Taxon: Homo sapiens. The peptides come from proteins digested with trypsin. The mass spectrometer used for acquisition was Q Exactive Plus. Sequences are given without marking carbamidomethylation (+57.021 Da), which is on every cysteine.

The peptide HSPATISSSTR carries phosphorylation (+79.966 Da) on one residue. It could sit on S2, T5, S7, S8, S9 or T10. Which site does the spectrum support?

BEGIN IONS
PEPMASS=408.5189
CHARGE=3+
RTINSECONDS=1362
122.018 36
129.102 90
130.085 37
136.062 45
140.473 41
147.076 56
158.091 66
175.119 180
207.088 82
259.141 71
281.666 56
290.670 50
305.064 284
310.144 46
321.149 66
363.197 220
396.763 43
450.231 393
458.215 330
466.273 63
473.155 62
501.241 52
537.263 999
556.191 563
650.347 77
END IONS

S2, not T5, is consistent with b2 at 305.064 and b4 at 473.155. S2, not S7, is consistent with b2 at 305.064, y5 at 537.263 and y6 at 650.347. Agreement with b2 at 305.064, y4 at 450.231 and y5 at 537.263 is found for S2 but not for S8. site: S2 | peptide: HS[+79.9663]PATISSSTR.

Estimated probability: 99%
Marked peaks:
175.119 → y1 +R
363.197 → y3 +ST
450.231 → y4 +S
537.263 → y5 +S
650.347 → y6 +I
305.064 → b2 +HS[+79.9663]
473.155 → b4 +PA
158.091 → y1-NH3
259.141 → y2-NH3
207.088 → b2-H3PO4
556.191 → b5-H2O